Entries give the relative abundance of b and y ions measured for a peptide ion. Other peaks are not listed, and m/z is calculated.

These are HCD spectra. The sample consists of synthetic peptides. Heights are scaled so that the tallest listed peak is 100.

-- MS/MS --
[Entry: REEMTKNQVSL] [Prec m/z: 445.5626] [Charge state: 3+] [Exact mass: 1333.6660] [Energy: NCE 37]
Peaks
1. 132.102 : 100 <y1+>
2. 219.134 : 69 <y2+>
3. 286.151 : 13 <b2+>
4. 415.194 : 70 <b3+>
5. 445.213 : 42 <b7++>
6. 509.243 : 15 <b8++>
7. 546.234 : 41 <b4+>
8. 647.282 : 76 <b5+>
9. 775.377 : 41 <b6+>

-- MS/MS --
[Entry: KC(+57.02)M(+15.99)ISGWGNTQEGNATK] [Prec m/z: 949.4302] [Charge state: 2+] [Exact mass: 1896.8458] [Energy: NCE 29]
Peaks
1. 147.113 : 12 <y1+>
2. 248.160 : 26 <y2+>
3. 289.133 : 23 <b2+>
4. 319.198 : 17 <y3+>
5. 433.241 : 12 <y4+>
6. 436.168 : 12 <b3+>
7. 490.262 : 56 <y5+>
8. 549.252 : 28 <b4+>
9. 619.305 : 26 <y6+>
10. 636.284 : 22 <b5+>
11. 675.308 : 10 <y13++>
12. 747.363 : 16 <y7+>
13. 825.854 : 24 <b15++>
14. 848.411 : 27 <y8+>
15. 876.377 : 16 <b16++>
16. 879.385 : 23 <b7+>
17. 962.454 : 12 <y9+>
18. 1019.475 : 70 <y10+>
19. 1205.555 : 28 <y11+>
20. 1262.576 : 75 <y12+>
21. 1349.608 : 100 <y13+>
22. 1408.598 : 14 <b12+>
23. 1462.692 : 26 <y14+>
24. 1609.728 : 17 <y15+>
25. 1769.758 : 13 <y16+>

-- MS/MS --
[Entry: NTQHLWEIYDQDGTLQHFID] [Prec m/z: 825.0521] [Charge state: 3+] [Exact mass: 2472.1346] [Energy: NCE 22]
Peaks
1. 455.214 : 29 <b7++>
2. 511.756 : 29 <b8++>
3. 531.256 : 17 <y4+>
4. 650.801 : 22 <b10++>
5. 772.399 : 20 <y6+>
6. 909.421 : 73 <b7+>
7. 930.468 : 51 <y8+>
8. 1022.505 : 100 <b8+>
9. 1040.480 : 40 <b17++>
10. 1045.495 : 23 <y9+>
11. 1114.014 : 86 <b18++>
12. 1185.569 : 42 <b9+>
13. 1288.580 : 34 <y11+>
14. 1300.596 : 21 <b10+>

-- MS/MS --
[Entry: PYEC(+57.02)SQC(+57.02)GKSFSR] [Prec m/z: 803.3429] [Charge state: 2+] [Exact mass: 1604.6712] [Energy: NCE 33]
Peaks
1. 175.119 : 18 <y1+>
2. 261.123 : 70 <b2+>
3. 390.166 : 40 <b3+>
4. 409.219 : 17 <y3+>
5. 496.251 : 43 <y4+>
6. 528.748 : 14 <y9++>
7. 550.197 : 13 <b4+>
8. 608.763 : 41 <y10++>
9. 673.285 : 54 <y11++>
10. 681.368 : 46 <y6+>
11. 754.816 : 56 <y12++>
12. 841.398 : 72 <y7+>
13. 969.457 : 32 <y8+>
14. 1056.489 : 65 <y9+>
15. 1110.434 : 12 <b9+>
16. 1216.520 : 100 <y10+>
17. 1345.562 : 92 <y11+>
18. 1508.626 : 25 <y12+>

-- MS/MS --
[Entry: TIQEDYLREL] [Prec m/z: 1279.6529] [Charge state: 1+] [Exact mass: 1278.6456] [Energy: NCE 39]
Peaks
1. 215.139 : 27 <b2+>
2. 343.198 : 34 <b3+>
3. 417.246 : 13 <y3+>
4. 472.240 : 11 <b4+>
5. 530.330 : 14 <y4+>
6. 587.267 : 17 <b5+>
7. 693.393 : 100 <y5+>
8. 808.420 : 20 <y6+>
9. 1019.516 : 19 <b8+>

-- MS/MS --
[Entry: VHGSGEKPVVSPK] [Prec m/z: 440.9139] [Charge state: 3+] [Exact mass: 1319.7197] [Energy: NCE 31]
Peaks
1. 147.113 : 27 <y1+>
2. 237.135 : 66 <b2+>
3. 244.166 : 49 <y2+>
4. 294.156 : 9 <b3+>
5. 313.697 : 77 <y6++>
6. 331.198 : 30 <y3+>
7. 377.745 : 5 <y7++>
8. 381.188 : 5 <b4+>
9. 396.704 : 6 <b8++>
10. 430.266 : 29 <y4+>
11. 438.210 : 11 <b5+>
12. 446.238 : 8 <b9++>
13. 470.777 : 3 <y9++>
14. 495.772 : 7 <b10++>
15. 514.293 : 8 <y10++>
16. 529.334 : 20 <y5+>
17. 542.803 : 69 <y11++>
18. 567.252 : 30 <b6+>
19. 611.333 : 19 <y12++>
20. 626.387 : 100 <y6+>
21. 695.347 : 12 <b7+>

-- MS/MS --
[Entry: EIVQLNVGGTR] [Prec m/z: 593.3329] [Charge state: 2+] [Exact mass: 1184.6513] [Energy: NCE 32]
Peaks
1. 175.119 : 23 <y1+>
2. 243.134 : 44 <b2+>
3. 342.202 : 10 <b3+>
4. 390.210 : 46 <y4+>
5. 470.261 : 5 <b4+>
6. 472.270 : 3 <y9++>
7. 489.278 : 24 <y5+>
8. 603.321 : 86 <y6+>
9. 716.405 : 100 <y7+>
10. 844.464 : 85 <y8+>
11. 943.532 : 73 <y9+>

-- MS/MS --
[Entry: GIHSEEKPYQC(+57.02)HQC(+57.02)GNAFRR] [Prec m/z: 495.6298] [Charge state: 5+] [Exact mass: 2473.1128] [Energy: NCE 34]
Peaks
1. 171.113 : 8 <b2+>
2. 175.119 : 22 <y1+>
3. 308.172 : 27 <b3+>
4. 336.831 : 3 <y8+++>
5. 360.699 : 14 <y6++>
6. 382.518 : 9 <y9+++>
7. 395.204 : 9 <b4+>
8. 440.714 : 37 <y7++>
9. 478.547 : 6 <y11+++>
10. 504.743 : 46 <y8++>
11. 524.246 : 12 <b5+>
12. 532.902 : 26 <y12+++>
13. 565.253 : 100 <y13+++>
14. 573.273 : 32 <y9++>
15. 607.951 : 5 <y14+++>
16. 650.965 : 7 <y15+++>
17. 653.288 : 61 <y10++>
18. 653.289 : 61 <b6+>
19. 693.979 : 5 <y16+++>
20. 717.317 : 43 <y11++>
21. 722.990 : 7 <y17+++>
22. 798.849 : 35 <y12++>
23. 847.375 : 28 <y13++>

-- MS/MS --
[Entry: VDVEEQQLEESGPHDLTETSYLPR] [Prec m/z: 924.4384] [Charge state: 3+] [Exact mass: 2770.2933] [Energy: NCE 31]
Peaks
1. 175.119 : 16 <y1+>
2. 215.103 : 32 <b2+>
3. 272.172 : 74 <y2+>
4. 314.171 : 65 <b3+>
5. 385.256 : 23 <y3+>
6. 443.214 : 30 <b4+>
7. 548.319 : 10 <y4+>
8. 572.256 : 19 <b5+>
9. 635.351 : 26 <y5+>
10. 666.333 : 13 <y11++>
11. 700.315 : 11 <b6+>
12. 714.859 : 30 <y12++>
13. 736.399 : 42 <y6+>
14. 743.370 : 28 <y13++>
15. 786.886 : 52 <y14++>
16. 828.373 : 12 <b7+>
17. 851.408 : 52 <y15++>
18. 865.441 : 28 <y7+>
19. 915.929 : 85 <y16++>
20. 941.457 : 7 <b8+>
21. 966.489 : 45 <y8+>
22. 972.471 : 100 <y17++>
23. 1036.500 : 48 <y18++>
24. 1079.573 : 41 <y9+>
25. 1100.529 : 33 <y19++>
26. 1165.051 : 44 <y20++>
27. 1194.600 : 39 <y10+>
28. 1229.572 : 27 <y21++>
29. 1331.659 : 13 <y11+>
30. 1336.620 : 16 <y23++>
31. 1428.712 : 25 <y12+>
32. 1485.733 : 33 <y13+>
33. 1572.765 : 27 <y14+>
34. 1701.808 : 13 <y15+>
35. 1830.850 : 8 <y16+>

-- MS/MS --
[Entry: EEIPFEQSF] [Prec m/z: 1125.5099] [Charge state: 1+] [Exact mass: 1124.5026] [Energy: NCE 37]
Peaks
1. 166.086 : 65 <y1+>
2. 253.118 : 49 <y2+>
3. 259.092 : 100 <b2+>
4. 372.177 : 8 <b3+>
5. 381.177 : 13 <y3+>
6. 754.341 : 16 <y6+>

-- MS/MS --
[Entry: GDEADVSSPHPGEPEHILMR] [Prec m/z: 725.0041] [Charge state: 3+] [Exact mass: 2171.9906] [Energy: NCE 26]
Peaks
1. 173.056 : 21 <b2+>
2. 302.098 : 26 <b3+>
3. 373.135 : 6 <b4+>
4. 488.162 : 7 <b5+>
5. 587.231 : 8 <b6+>
6. 589.803 : 7 <y10++>
7. 658.332 : 17 <y11++>
8. 706.859 : 41 <y12++>
9. 750.375 : 24 <y13++>
10. 793.891 : 94 <y14++>
11. 843.425 : 44 <y15++>
12. 900.939 : 100 <y16++>
13. 936.457 : 57 <y17++>
14. 1178.599 : 19 <y10+>